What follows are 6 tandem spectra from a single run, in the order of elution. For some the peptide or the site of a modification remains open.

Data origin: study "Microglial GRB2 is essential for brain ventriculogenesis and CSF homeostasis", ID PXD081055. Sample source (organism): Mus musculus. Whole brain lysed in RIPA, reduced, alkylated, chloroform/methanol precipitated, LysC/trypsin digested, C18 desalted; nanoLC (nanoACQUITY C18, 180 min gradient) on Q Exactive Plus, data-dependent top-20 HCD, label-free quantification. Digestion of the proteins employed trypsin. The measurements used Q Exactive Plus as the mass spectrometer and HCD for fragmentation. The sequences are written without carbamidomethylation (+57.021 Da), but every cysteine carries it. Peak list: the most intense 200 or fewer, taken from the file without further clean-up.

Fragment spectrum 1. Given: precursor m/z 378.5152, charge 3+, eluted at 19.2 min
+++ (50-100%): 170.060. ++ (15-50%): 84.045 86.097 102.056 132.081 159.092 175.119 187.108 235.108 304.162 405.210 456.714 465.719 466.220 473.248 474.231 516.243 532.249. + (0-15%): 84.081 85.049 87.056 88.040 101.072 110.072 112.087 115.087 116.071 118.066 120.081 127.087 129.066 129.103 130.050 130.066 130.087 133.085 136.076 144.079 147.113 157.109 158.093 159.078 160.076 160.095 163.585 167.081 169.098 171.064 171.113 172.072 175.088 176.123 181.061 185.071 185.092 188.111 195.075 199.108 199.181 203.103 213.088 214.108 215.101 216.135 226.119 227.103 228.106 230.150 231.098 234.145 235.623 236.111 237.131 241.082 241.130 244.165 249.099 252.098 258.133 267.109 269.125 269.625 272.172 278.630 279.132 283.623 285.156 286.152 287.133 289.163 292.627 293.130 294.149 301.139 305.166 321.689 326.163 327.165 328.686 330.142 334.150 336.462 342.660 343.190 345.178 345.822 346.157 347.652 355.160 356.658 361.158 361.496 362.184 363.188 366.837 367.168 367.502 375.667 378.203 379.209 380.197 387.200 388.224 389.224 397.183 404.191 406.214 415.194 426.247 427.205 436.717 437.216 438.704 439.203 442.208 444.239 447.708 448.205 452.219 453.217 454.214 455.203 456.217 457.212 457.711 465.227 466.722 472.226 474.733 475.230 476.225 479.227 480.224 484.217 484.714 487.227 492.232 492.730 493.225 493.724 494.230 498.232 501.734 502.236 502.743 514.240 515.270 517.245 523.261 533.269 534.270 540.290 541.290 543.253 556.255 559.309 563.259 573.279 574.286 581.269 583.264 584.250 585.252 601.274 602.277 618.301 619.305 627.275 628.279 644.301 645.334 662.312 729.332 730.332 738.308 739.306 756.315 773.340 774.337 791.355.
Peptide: WREEQTER, confident
Protein match: Clathrin light chain A (Clta, O08585); Residues whose order the peaks leave open: none
Fragment assignments:
imm. E-H2O: 84.045
imm. E-H2O isotope: 85.049
imm. Q: 101.072
imm. E: 102.056
imm. R-NH3: 112.087
y1-H2O: 157.109
y1-NH3: 158.093
imm. W: 159.092
imm. W isotope: 160.095
b2-NH3++: 163.585
y1: 175.119
y1 isotope: 176.123
b3-NH3++: 228.106
y4-H2O++: 258.133
y2-H2O: 286.152
y2-NH3: 287.133
b4-NH3++: 292.627
b4-NH3++ isotope: 293.130
b4++: 301.139
y2: 304.162
y2 isotope: 305.166
b2-NH3: 326.163
b2-NH3 isotope: 327.165
b2: 343.190
b5-NH3++: 356.658
y3-H2O: 387.200
int. REE-H2O: 397.183
y3: 405.210
y3 isotope: 406.214
int. REE: 415.194
a3: 444.239
b3-NH3: 455.203
y7-H2O++: 465.227
y7-NH3++: 465.719
y7-NH3++ isotope: 466.220
y7-NH3++ 2nd isotope: 466.722
b3: 472.226
y7++: 474.231
y7++ isotope: 474.733
y7++ 2nd isotope: 475.230
y4-NH3: 516.243
y4-NH3 isotope: 517.245
y4: 533.269
y4 isotope: 534.270
int. REEQ: 543.253
a4: 573.279
a4 isotope: 574.286
b4-H2O: 583.264
b4-NH3: 584.250
b4-NH3 isotope: 585.252
b4: 601.274
b4 isotope: 602.277
y5-H2O: 644.301
y5: 662.312
b5: 729.332
b5 isotope: 730.332
y6-H2O: 773.340
y6-H2O isotope: 774.337
y6: 791.355

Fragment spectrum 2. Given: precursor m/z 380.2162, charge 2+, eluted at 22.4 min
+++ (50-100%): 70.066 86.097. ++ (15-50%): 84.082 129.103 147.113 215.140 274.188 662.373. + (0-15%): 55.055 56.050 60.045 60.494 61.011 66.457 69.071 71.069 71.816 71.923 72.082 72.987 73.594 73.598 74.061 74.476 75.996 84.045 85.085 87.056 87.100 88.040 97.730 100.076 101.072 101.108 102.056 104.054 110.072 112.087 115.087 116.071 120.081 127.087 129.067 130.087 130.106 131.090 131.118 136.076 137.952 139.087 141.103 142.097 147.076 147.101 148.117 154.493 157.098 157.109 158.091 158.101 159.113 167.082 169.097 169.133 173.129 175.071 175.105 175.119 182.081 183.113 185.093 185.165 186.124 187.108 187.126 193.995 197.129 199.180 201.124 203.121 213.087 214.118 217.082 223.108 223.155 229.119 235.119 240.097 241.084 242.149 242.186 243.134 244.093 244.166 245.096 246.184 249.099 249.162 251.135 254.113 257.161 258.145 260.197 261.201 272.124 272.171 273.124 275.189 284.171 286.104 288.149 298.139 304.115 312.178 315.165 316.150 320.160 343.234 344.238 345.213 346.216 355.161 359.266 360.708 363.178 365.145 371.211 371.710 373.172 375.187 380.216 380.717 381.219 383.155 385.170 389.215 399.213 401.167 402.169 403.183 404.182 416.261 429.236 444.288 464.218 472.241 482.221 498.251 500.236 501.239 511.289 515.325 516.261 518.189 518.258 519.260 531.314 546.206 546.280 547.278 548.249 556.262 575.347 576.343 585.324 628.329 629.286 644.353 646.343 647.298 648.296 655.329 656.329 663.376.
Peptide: PSSEVIK, leaning; or SLDPSLK, doubtful
The evidence is split between these peptides.
Fragment assignments (top candidate):
imm. S: 60.045
imm. P: 70.066
imm. P isotope: 71.069
imm. V: 72.082
imm. E-H2O: 84.045
imm. K-NH3: 84.082
imm. K-NH3 isotope: 85.085
imm. L/I: 86.097
imm. L/I isotope: 87.100
imm. K: 101.108
imm. E: 102.056
y1-H2O: 129.103
y1-NH3: 130.087
y1-H2O isotope: 130.106
y1-NH3 isotope: 131.090
int. SS-CO: 147.076
y1: 147.113
y1 isotope: 148.117
a2: 157.098
a2 isotope: 158.101
b2-H2O: 167.082
int. SS: 175.071
b2: 185.093
int. EV-CO: 201.124
int. SE: 217.082
int. EV: 229.119
y2-H2O: 242.186
b3-H2O: 254.113
y2: 260.197
y2 isotope: 261.201
b3: 272.124
int. SSE-H2O: 286.104
int. SEV-H2O: 298.139
int. SSE: 304.115
int. SEV: 316.150
y3: 359.266
precursor-H2O++: 371.211
precursor-H2O++ isotope: 371.710
a4: 373.172
precursor++: 380.216
precursor++ isotope: 380.717
precursor++ 2nd isotope: 381.219
b4-H2O: 383.155
b4: 401.167
b4 isotope: 402.169
int. SSEV: 403.183
int. SEVI: 429.236
a5: 472.241
b5-H2O: 482.221
b5: 500.236
b5 isotope: 501.239
y5: 575.347
y6: 662.373
y6 isotope: 663.376

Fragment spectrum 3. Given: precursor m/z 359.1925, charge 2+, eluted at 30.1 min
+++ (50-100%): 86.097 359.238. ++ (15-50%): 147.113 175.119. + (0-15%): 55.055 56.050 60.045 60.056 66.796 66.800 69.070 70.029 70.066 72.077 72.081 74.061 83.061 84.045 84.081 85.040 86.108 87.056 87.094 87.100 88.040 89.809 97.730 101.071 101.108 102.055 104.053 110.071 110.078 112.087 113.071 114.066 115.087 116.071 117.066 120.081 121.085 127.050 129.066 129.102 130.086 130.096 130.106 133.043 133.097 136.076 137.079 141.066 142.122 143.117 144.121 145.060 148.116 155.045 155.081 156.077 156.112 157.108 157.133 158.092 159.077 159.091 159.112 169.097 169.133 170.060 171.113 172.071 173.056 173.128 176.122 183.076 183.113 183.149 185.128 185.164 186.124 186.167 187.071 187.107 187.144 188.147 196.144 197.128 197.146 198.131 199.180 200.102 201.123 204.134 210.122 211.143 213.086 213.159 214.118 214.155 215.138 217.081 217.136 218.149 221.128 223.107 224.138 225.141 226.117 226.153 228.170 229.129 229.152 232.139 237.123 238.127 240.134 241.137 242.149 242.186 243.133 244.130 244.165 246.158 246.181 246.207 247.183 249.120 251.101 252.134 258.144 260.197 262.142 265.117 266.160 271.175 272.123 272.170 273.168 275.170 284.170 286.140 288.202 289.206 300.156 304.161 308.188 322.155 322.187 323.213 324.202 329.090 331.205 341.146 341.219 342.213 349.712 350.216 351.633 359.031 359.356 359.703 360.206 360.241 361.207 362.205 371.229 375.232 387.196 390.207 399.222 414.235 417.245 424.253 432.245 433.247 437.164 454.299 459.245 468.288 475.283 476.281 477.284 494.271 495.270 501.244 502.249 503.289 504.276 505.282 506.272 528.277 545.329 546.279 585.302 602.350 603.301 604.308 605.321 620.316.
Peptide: DGIADVK, confident
Protein match: Protein SGT1 homolog (Sugt1, Q9CX34); Residues whose order the peaks leave open: none
Fragment assignments:
imm. V: 72.081
imm. K-NH3: 84.081
imm. L/I: 86.097
a1: 88.040
imm. K: 101.108
y1-H2O: 129.102
y1-NH3: 130.086
y1-H2O isotope: 130.106
a2: 145.060
y1: 147.113
y1 isotope: 148.116
b2-H2O: 155.045
b2: 173.056
y2-H2O: 228.170
y2-NH3: 229.152
int. GIA: 242.149
y2: 246.181
y2 isotope: 247.183
a3: 258.144
y5++: 273.168
b3: 286.140
int. IAD: 300.156
y3: 361.207
int. IADV: 399.222
y4-H2O: 414.235
y4: 432.245
y4 isotope: 433.247
y5: 545.329
y6: 602.350

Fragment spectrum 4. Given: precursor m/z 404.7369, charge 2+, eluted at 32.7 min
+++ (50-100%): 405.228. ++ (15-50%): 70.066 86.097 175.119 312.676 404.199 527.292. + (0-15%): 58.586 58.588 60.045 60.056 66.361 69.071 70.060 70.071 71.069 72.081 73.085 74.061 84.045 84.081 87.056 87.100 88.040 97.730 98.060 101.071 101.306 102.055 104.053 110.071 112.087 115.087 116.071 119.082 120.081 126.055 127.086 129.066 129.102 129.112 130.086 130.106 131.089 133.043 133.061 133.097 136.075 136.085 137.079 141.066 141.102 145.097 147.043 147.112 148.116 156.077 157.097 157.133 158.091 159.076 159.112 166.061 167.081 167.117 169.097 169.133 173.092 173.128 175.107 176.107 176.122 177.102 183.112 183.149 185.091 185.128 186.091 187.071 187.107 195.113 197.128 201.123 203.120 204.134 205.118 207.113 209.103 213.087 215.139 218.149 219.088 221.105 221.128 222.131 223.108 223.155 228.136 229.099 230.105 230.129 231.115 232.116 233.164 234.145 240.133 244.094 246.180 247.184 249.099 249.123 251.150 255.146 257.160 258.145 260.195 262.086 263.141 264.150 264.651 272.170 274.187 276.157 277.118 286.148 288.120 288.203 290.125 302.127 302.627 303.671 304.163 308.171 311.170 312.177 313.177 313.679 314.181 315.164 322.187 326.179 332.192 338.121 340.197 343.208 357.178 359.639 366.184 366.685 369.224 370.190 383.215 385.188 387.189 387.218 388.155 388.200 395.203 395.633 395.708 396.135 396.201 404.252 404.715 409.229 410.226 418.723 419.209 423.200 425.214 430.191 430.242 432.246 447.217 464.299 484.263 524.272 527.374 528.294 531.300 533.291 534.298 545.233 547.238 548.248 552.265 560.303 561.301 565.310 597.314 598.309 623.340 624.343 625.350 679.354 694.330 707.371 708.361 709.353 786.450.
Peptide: LAPPSPAR, fairly confident
Protein match: Liprin-alpha-3 (Ppfia3, P60469); Residues whose order the peaks leave open: L1-A2, P6-A7
Fragment assignments:
imm. S: 60.045
imm. P: 70.066
imm. P isotope: 71.069
imm. L/I: 86.097
imm. L/I isotope: 87.100
imm. R-NH3: 112.087
imm. R: 129.112
int. AP-CO: 141.102
int. PS-CO: 157.097
a2: 157.133
y1-NH3: 158.091
int. PS-H2O: 167.081
b2-H2O: 167.117
int. AP: 169.097
y1: 175.119
y1 isotope: 176.122
int. PS: 185.091
b2: 185.128
int. PP: 195.113
y4-NH3++: 207.113
y5-H2O++: 255.146
y5++: 264.150
y5++ isotope: 264.651
y6-H2O++: 303.671
y6-NH3++: 304.163
y6++: 312.676
y6++ isotope: 313.177
y6++ 2nd isotope: 313.679
y3-NH3: 326.179
y3: 343.208
y4: 430.242
y5: 527.292
y5 isotope: 528.294
y6: 624.343
y6 isotope: 625.350

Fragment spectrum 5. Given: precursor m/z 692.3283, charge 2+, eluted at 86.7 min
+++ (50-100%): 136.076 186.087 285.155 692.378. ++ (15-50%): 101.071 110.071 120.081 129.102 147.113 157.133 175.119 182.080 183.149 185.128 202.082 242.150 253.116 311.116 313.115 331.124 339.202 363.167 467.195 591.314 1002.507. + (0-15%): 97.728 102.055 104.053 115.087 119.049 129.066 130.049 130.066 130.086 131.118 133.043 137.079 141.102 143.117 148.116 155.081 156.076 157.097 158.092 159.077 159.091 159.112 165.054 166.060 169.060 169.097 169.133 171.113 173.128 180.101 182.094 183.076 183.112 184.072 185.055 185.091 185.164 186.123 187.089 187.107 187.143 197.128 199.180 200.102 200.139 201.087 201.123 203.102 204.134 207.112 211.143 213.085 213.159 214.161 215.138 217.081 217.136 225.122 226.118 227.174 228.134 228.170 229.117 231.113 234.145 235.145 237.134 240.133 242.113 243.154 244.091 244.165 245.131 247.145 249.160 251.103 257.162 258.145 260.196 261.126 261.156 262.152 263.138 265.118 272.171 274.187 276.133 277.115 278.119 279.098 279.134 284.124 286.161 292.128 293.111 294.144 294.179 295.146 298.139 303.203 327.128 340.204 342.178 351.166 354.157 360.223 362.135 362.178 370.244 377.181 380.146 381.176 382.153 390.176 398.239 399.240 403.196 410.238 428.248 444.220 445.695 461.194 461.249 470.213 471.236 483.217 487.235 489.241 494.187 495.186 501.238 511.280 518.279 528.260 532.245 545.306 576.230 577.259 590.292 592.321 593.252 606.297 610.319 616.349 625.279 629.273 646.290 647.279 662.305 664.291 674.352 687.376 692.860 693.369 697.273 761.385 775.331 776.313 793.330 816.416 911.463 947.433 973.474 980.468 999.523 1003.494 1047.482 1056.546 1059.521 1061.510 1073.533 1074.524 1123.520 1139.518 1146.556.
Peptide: [+42.0106]-MHAWEAPGSLSR, fairly confident
Protein match: Rhomboid domain-containing protein 3 (Rhbdd3, Q8BP97); Residues whose order the peaks leave open: M1-H2, P7-L10
Fragment assignments:
imm. E: 102.055
imm. M: 104.053
imm. H: 110.071
y1-NH3: 158.092
imm. W: 159.091
y1: 175.119
y2: 262.152
b2-H2O: 293.111
b2: 311.116
a3: 354.157
b3: 382.153
y10-H2O++: 528.260
y6: 616.349
y7: 687.376
b5: 697.273
y8: 816.416
y9: 1002.507
y10: 1073.533

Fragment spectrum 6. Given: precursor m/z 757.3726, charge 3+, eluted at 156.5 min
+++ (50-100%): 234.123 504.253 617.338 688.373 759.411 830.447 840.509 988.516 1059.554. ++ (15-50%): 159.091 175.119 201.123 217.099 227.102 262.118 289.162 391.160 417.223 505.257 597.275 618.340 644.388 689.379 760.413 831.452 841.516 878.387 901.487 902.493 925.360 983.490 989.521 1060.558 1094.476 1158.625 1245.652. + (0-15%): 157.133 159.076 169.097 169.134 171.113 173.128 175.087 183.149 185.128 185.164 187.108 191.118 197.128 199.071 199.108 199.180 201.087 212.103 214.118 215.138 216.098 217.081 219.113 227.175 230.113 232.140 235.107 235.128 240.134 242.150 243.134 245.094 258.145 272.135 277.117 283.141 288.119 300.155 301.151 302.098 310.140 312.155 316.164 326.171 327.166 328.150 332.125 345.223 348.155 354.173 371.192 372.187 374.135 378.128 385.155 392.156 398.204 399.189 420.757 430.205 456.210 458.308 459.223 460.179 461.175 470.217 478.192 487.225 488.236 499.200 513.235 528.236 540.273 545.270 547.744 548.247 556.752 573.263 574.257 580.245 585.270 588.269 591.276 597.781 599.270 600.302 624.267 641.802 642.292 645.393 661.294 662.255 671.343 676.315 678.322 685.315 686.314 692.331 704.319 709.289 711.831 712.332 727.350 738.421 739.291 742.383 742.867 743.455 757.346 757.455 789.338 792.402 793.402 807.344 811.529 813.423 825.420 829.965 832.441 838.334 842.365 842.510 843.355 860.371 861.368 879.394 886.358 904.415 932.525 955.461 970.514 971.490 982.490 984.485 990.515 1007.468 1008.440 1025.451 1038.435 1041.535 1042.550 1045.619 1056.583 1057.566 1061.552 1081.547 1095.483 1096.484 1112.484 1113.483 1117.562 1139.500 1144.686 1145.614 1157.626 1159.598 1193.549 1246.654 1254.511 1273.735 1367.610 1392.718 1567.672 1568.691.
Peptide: NFESLSEAFSVASAAAALSQNR, confident
Protein match: Dolichyl-diphosphooligosaccharide--protein glycosyltransferase subunit 2 (Rpn2, Q9DBG6); Residues whose order the peaks leave open: N1-F2, S6-E7
Fragment assignments:
int. AL-CO: 157.133
int. AS: 159.076
int. SV-H2O: 169.097
int. VA: 171.113
int. SL-CO: 173.128
y1: 175.119
int. AL: 185.128
int. SV: 187.108
int. AF-CO: 191.118
int. ES-H2O: 199.071
int. EA: 201.087
int. SL: 201.123
int. ASA-H2O: 212.103
int. AAA: 214.118
int. SQ: 216.098
int. ES: 217.081
int. FS-H2O: 217.099
int. AF: 219.113
int. ASA: 230.113
a2: 234.123
int. FS: 235.107
a2 isotope: 235.128
int. SVA-H2O: 240.134
b2-NH3: 245.094
int. SVA: 258.145
b2: 262.118
y2-NH3: 272.135
int. FE: 277.117
int. SEA: 288.119
y2: 289.162
int. ASAA: 301.151
int. EAF: 348.155
b3-NH3: 374.135
b3: 391.160
y3: 417.223
b4-H2O: 460.179
b4: 478.192
y4-NH3: 487.225
y4: 504.253
y4 isotope: 505.257
b5-H2O: 573.263
b5-NH3: 574.257
b5: 591.276
y5-NH3: 600.302
y5: 617.338
y5 isotope: 618.340
y6-NH3: 671.343
y6: 688.373
y6 isotope: 689.379
y7-NH3: 742.383
y7: 759.411
y7 isotope: 760.413
b7-H2O: 789.338
b7: 807.344
y8-NH3: 813.423
y8: 830.447
y8 isotope: 831.452
b8-H2O: 860.371
b8-NH3: 861.368
b8: 878.387
b8 isotope: 879.394
y9: 901.487
y9 isotope: 902.493
y10-H2O: 970.514
y10-NH3: 971.490
y10: 988.516
y10 isotope: 989.521
b9-NH3: 1008.440
b9: 1025.451
y11-H2O: 1041.535
y11: 1059.554
y11 isotope: 1060.558
y11 2nd isotope: 1061.552
b10-H2O: 1094.476
b10-H2O isotope: 1095.483
b10-H2O 2nd isotope: 1096.484
b10: 1112.484
b10 isotope: 1113.483
y12: 1158.625
b11-H2O: 1193.549
y13: 1245.652
y13 isotope: 1246.654
y14: 1392.718